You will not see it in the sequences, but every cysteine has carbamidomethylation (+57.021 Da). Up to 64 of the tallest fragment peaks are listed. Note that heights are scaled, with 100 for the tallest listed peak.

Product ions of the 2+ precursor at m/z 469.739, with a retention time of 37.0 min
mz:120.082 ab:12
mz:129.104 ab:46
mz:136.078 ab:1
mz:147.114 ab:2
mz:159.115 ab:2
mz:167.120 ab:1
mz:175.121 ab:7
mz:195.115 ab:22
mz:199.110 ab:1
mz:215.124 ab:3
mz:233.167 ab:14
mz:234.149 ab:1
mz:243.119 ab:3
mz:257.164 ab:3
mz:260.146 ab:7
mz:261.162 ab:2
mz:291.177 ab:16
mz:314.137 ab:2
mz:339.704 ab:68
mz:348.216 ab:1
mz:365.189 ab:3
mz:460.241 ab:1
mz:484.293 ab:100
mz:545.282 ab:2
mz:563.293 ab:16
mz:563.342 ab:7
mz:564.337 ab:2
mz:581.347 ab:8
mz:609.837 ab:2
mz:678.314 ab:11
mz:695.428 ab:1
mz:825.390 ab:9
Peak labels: 120.082 = imm. F, 129.104 = y1-18, 147.114 = y1, 233.167 = a2, 234.149 = y2, 261.162 = b2, 365.189 = y3, 545.282 = y5-18, 563.293 = y5, 678.314 = y6, 825.390 = y7
Plausible peptides:
  IFDPTMSK (confidence 0.99)
Calculated monoisotopic mass: 937.4579 Da; Share of listed intensity explained: 32%; Organism: Homo sapiens; Observed mass: 937.463 Da; Order taken from the database: P4-T5

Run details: The origin of the sample is Homo sapiens. Peptides were fragmented with HCD.